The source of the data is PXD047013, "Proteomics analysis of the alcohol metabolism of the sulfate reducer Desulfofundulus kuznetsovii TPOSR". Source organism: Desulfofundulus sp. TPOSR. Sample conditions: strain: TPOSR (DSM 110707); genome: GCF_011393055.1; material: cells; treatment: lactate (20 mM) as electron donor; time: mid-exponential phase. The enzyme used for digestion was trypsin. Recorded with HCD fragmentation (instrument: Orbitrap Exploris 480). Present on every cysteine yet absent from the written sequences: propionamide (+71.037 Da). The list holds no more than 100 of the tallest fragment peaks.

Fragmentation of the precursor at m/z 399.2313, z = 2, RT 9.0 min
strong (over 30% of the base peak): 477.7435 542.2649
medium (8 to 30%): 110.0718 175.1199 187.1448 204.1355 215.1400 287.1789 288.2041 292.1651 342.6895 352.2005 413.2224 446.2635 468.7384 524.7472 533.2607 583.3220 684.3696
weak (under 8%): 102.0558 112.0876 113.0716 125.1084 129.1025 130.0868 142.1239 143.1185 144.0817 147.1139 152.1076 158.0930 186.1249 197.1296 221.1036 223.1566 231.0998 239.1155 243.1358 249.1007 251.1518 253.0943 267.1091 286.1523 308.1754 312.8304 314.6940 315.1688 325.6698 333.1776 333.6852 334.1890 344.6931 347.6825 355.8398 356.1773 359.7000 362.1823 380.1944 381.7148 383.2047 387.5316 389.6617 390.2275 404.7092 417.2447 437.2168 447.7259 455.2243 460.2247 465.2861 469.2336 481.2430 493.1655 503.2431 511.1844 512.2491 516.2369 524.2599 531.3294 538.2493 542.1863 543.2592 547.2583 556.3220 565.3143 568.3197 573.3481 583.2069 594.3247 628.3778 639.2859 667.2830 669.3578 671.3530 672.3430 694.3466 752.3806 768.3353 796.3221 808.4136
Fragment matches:
102.0558 imm(E)
110.0718 imm(H)
129.1025 y1-H2O
130.0868 y1-NH3
147.1139 y1
186.1249 y2-H2O
187.1448 a2
197.1296 b2-H2O
204.1355 y2
215.1400 b2
292.1651 y5++
315.1688 y3-H2O
333.1776 y3
333.6852 y6-H2O++
334.1890 b3-H2O
342.6895 y6++
352.2005 b3
362.1823 internal-HLE-H2O
380.1944 internal-HLE
390.2275 prec-H2O++
437.2168 internal-HLEG
446.2635 y4
465.2861 b4
481.2430 internal-THLE
565.3143 y5-H2O
583.3220 y5
594.3247 b5
684.3696 y6
Likeliest peptide: LTHLEGK (confidence 99%)
Mods: none; Calculated monoisotopic mass: 796.4443 Da; Cleavages seen: 6 of 6; Measured neutral mass: 796.448 Da